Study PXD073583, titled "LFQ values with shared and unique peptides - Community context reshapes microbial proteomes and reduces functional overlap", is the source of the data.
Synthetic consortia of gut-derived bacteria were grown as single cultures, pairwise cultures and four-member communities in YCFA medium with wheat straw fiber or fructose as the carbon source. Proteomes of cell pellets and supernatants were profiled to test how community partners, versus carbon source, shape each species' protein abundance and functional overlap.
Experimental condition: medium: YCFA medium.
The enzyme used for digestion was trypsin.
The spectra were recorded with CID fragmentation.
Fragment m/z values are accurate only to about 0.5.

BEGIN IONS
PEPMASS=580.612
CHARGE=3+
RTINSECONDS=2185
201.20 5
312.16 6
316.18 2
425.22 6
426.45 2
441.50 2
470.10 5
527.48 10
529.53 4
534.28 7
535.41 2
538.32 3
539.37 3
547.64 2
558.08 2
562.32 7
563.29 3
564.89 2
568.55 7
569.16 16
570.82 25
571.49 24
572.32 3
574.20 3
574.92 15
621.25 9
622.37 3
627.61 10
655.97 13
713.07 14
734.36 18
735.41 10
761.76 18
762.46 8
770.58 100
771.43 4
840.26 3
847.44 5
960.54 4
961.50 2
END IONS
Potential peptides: {"AEDNGLSGDSLTNYKR": "90%"}
Share of listed intensity explained: 55%; Cleavages seen: 7 of 15; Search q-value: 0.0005; From protein: RND family efflux transporter, MFP subunit (SAMN02745229_03661, A0A1M6E4U2); Species: Butyrivibrio fibrisolvens; Observed mass: 1738.814 Da
Peak identities: 441.50 y7²⁺, 527.48 y9²⁺, 570.82 y10²⁺, 627.61 y11²⁺, 655.97 y12²⁺, 713.07 y13²⁺, 770.58 y14²⁺, 201.20 b2, 316.18 b3, 761.76 y14-H2O²⁺ or y14-NH3²⁺, 574.92 p-H2O³⁺